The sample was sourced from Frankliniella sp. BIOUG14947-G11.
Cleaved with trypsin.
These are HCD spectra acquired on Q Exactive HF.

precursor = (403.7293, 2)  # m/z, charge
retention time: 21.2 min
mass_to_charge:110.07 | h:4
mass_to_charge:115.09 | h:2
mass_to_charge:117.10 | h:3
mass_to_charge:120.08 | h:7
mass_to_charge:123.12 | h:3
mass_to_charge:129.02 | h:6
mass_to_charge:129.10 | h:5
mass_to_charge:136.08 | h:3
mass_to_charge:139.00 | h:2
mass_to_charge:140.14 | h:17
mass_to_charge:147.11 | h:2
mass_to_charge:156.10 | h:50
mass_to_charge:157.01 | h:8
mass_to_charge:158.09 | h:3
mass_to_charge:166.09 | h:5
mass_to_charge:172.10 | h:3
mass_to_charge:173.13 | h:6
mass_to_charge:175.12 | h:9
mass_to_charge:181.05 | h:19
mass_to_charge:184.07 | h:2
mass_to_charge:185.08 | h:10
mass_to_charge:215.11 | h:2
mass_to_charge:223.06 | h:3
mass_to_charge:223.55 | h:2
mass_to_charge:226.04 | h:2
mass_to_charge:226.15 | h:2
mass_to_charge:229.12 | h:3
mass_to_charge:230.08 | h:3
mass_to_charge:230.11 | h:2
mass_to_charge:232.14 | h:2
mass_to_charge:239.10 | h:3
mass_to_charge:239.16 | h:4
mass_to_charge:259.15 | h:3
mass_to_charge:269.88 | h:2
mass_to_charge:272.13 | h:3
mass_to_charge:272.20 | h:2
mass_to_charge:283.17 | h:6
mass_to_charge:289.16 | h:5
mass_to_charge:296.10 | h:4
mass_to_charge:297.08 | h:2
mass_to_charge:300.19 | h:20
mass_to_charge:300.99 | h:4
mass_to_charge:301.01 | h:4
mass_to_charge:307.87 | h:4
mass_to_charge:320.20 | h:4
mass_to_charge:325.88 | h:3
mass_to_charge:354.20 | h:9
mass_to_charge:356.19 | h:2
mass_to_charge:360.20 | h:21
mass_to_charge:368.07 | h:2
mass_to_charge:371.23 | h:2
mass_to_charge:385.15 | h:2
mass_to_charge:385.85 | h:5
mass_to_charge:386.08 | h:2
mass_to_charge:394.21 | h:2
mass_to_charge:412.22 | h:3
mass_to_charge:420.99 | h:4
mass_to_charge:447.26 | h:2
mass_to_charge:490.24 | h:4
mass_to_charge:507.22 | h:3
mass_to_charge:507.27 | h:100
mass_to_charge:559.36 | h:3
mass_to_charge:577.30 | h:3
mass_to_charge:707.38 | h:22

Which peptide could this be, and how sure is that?
VK[Lactyl]FAGGR (90%)

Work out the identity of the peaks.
[(120.08, "imm. F"), (158.09, "y1-NH3"), (175.12, "y1"), (215.11, "y2-NH3"), (232.14, "y2"), (272.13, "y3-NH3"), (272.20, "a2"), (283.17, "b2-NH3"), (289.16, "y3"), (300.19, "b2"), (354.20, "y6++"), (360.20, "y4"), (447.26, "b3"), (490.24, "y5-NH3"), (507.27, "y5"), (707.38, "y6")]